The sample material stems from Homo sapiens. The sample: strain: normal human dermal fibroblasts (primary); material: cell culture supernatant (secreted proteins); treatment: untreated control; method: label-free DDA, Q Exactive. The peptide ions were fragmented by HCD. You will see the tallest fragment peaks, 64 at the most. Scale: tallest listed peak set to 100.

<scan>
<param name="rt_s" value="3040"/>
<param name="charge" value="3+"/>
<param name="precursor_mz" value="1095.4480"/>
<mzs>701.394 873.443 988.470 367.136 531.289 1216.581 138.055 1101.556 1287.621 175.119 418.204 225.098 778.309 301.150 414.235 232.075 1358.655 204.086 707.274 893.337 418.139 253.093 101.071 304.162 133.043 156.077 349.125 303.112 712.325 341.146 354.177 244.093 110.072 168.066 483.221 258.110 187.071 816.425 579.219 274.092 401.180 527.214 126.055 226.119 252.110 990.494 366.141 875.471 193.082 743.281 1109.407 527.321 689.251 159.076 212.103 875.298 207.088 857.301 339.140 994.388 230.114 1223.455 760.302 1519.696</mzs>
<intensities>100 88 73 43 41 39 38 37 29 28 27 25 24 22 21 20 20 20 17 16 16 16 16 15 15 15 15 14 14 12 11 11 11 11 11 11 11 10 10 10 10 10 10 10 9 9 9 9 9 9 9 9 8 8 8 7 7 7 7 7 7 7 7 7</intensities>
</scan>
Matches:
#1 N(deam)HNPDQADTDNNGEGDAC(cam)AADIDGDGILNER (prob. 0.80)
#2 NHN(deam)PDQADTDNNGEGDAC(cam)AADIDGDGILNER (prob. 0.15)
The peaks do not settle the modification site.
Organism: Homo sapiens
Peak labels (best match): y1 at 175.119; y2 at 304.162; y3 at 418.204; y4 at 531.289; y6 at 701.394; y7 at 816.425; y8 at 873.443; y9 at 988.470; y10 at 1101.556; y11 at 1216.581; y12 at 1287.621; y13 at 1358.655; b2 at 253.093; b3 at 367.136; b5 at 579.219; b6 at 707.274; b7 at 778.309; b8 at 893.337; b9 at 994.388; b10 at 1109.407; b11 at 1223.455; y3-17 at 401.180; b3-18 at 349.125; b7-18 at 760.302; a2 at 225.098; a3 at 339.140; internal AD-28 at 159.076; internal AD at 187.071; internal NP at 212.103; internal AC(cam) at 232.075; internal DQ at 244.093; internal HN at 252.110; internal AAD at 258.110; internal AC(cam)A at 303.112; internal PDQ at 341.146; internal DAC(cam)A at 418.139; immonium Q at 101.071; immonium H at 110.072; immonium C(cam) at 133.043